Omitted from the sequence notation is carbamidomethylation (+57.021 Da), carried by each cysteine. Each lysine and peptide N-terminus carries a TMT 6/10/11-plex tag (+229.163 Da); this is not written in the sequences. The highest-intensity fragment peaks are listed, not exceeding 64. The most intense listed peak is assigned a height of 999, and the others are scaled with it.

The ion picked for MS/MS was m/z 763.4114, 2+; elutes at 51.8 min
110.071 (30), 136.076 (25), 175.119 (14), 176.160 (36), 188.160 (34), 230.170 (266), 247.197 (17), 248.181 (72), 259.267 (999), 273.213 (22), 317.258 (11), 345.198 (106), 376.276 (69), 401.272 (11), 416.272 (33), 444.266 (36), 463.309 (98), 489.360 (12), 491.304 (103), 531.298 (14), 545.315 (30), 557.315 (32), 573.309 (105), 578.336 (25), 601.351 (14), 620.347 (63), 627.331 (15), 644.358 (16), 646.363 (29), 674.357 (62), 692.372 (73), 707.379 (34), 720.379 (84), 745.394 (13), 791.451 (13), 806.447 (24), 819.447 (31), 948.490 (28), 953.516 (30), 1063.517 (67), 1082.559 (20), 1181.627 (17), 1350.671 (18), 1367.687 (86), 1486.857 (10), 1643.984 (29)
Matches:
  DVEFVEDSK, 99%
Elemental formula: C62[13C]8H110N12[15N]2O23
Error: +0.3 ppm
Intensity explained: 37%
Cleavages seen: 8 of 8
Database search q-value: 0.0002
Protein: Small ribosomal subunit protein uS8 (rpsH, P12879)
Protein positions: 48-56
Organism: Bacillus subtilis
Observed mass: 1524.808 Da
Stretches of unproven order: none
Fragment ions:
| m/z | ion |
|---|---|
| 230.17 | intact tag |
| 345.20 | b1 |
| 376.28 | y1 |
| 416.27 | a2 |
| 444.27 | b2 |
| 463.31 | y2 |
| 545.32 | a3 |
| 573.31 | b3 |
| 578.34 | y3 |
| 707.38 | y4 |
| 720.38 | b4 |
| 791.45 | a5 |
| 806.45 | y5 |
| 819.45 | b5 |
| 948.49 | b6 |
| 953.52 | y6 |
| 1063.52 | b7 |
| 1082.56 | y7 |
| 1181.63 | y8 |

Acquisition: In terms of species, the sample is from Bacillus subtilis PY79. Recorded for this sample: strain: PY79; material: mature spores; extract: high pH reversed-phase peptide fraction; fraction: 2. Peptides were generated by digestion with trypsin. Acquisition was done on Orbitrap Fusion.